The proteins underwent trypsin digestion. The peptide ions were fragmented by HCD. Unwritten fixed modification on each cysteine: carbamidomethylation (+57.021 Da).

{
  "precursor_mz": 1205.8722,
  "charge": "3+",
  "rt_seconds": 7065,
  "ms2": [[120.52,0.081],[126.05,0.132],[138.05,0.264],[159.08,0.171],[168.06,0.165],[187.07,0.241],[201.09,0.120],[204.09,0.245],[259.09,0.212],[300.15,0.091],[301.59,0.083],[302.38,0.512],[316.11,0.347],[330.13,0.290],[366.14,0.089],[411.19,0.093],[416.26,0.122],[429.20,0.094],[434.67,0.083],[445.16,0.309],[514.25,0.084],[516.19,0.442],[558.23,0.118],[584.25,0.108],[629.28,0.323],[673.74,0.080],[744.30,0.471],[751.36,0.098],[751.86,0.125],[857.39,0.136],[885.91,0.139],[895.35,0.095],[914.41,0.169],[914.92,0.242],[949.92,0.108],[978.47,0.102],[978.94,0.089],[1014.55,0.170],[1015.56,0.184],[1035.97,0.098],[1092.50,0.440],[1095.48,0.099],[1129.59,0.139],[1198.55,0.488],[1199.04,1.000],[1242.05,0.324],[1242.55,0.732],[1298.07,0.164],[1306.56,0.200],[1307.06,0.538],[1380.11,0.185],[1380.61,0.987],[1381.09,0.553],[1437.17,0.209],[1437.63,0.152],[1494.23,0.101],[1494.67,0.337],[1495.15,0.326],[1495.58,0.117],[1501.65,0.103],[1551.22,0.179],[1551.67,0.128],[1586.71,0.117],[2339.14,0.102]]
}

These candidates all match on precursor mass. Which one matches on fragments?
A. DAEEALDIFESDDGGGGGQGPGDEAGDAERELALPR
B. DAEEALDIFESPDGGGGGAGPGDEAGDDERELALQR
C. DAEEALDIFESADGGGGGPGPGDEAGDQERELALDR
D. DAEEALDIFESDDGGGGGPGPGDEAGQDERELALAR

DAEEALDIFESPDGGGGGAGPGDEAGDDERELALQR, listed as B. A count of matched b and y ions gives 11 for A, 19 for B, 15 for C and 11 for D.

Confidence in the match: very strong
Fragment ions: 159.08 -> a2; 187.07 -> b2; 300.15 -> internal ALD; 316.11 -> b3; 330.13 -> internal AEE; 416.26 -> y3; 429.20 -> internal EALD; 445.16 -> b4; 516.19 -> b5; 629.28 -> b6; 744.30 -> b7; 751.36 -> y13^2; 751.86 -> y13^2 13C; 857.39 -> b8; 885.91 -> y16^2; 914.41 -> y17^2; 914.92 -> y17^2 13C; 949.92 -> y18^2; 1014.55 -> y8; 1015.56 -> y8 13C; 1092.50 -> y23^2; 1129.59 -> y9; 1198.55 -> y25^2; 1199.04 -> y25^2 13C; 1242.05 -> y26^2; 1242.55 -> y26^2 13C; 1298.07 -> y27-17^2; 1306.56 -> y27^2; 1307.06 -> y27^2 13C; 1380.11 -> y28^2